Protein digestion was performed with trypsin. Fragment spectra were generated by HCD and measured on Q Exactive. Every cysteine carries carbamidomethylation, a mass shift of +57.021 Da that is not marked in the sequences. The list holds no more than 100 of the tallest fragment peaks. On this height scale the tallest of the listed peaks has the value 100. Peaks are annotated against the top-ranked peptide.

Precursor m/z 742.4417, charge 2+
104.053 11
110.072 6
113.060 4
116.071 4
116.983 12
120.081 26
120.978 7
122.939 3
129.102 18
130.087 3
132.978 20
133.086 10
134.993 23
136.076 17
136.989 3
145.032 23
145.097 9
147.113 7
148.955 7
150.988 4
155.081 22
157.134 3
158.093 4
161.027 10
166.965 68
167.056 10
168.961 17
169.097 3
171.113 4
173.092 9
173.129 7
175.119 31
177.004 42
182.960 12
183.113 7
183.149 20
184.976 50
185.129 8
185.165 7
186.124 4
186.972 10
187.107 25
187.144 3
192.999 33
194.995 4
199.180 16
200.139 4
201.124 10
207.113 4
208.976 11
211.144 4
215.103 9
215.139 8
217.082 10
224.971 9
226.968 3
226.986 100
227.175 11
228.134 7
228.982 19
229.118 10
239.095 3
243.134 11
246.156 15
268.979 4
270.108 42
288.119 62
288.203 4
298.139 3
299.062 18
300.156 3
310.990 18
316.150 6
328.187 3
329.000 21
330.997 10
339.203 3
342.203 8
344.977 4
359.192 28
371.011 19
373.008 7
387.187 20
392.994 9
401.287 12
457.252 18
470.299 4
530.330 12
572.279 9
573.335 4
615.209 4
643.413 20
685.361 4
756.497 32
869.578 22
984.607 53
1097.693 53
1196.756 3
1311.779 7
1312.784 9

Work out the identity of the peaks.
  288.119 b3
  1097.693 y9
  984.607 y8
  270.108 b3-H2O
  756.497 y6
  175.119 y1
  359.192 a4
  155.081 b2-H2O
  869.578 y7
  387.187 b4
  643.413 y5
  530.330 y4
  401.287 y3
  1312.784 y11 isotope
  173.092 b2
  145.097 a2
  342.203 int IDL
  1311.779 y11
  316.150 int TDV
  288.203 y2
  158.093 y1-NH3
  298.139 int TDV-H2O
  1196.756 y10
  328.187 int DVI

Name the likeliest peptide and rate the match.
ATDVIDLIIEILR, probability 99%

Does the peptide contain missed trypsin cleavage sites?
No, none.

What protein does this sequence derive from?
DNA topoisomerase (ATP-hydrolyzing) (ROSINTL182_08988, C7GGC0), residues 392 to 404; it is shared, with other genes numbering 1.

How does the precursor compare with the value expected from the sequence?
Calc. m/z 742.4401, error +2.1 ppm.